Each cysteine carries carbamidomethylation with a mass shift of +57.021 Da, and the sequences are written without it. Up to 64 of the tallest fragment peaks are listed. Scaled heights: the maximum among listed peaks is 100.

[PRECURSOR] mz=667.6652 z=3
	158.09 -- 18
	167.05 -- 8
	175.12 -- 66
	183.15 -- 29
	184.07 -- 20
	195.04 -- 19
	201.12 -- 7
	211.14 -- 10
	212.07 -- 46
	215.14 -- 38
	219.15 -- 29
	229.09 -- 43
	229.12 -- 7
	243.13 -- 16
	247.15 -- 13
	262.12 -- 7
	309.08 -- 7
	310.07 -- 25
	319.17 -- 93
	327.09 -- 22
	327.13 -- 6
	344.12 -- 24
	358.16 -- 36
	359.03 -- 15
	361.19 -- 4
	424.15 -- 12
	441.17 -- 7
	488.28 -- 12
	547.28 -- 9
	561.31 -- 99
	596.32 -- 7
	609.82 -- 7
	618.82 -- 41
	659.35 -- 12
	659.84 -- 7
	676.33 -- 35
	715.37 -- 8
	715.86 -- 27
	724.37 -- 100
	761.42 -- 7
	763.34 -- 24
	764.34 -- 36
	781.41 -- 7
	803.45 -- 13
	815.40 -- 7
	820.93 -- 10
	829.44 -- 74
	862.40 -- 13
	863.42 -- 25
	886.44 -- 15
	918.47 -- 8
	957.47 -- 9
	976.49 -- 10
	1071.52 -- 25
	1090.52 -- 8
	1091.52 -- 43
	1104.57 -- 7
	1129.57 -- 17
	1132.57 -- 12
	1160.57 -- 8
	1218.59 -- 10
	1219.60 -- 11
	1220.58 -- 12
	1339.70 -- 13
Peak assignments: 158.09 is y1-NH3, 175.12 is y1, 183.15 is int PI-CO, 201.12 is int LD-CO, 211.14 is int PI, 212.07 is b2-NH3, 215.14 is int TI, 229.09 is b2, 229.12 is int LD, 319.17 is y3, 327.09 is b3-NH3, 327.13 is int NDP, 344.12 is b3, 424.15 is b4-NH3, 441.17 is b4, 547.28 is y5, 561.31 is y10^2, 609.82 is y11-H2O^2, 618.82 is y11^2, 715.37 is y13-H2O^2, 715.86 is y13-NH3^2, 724.37 is y13^2, 761.42 is y7, 820.93 is y15-NH3^2, 829.44 is y15^2, 1104.57 is y10-NH3, 1219.60 is y11-NH3
Putative peptide: NNDPIPNN[Deamidated]GRFTILDSGR
Est. probability: 99%
Lower-ranked matches: n/a
Mods: deamidation on N8 | Molecular formula: C84H133N27O30 | Monoisotopic mass: 1999.9712 Da | Intensity explained: 58% | Backbone bonds with an ion: 10 of 17 | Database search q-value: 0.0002 | Source protein: Peroxidasin (DPMN_039541, A0A9D4CW58) | Position in protein: 13-30 | Organism: Dreissena polymorpha | Observed mass: 1999.974 Da

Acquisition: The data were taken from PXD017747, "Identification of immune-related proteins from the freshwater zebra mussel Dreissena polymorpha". organism=Dreissena polymorpha. Protease used: trypsin. The measurements were made on Q Exactive HF.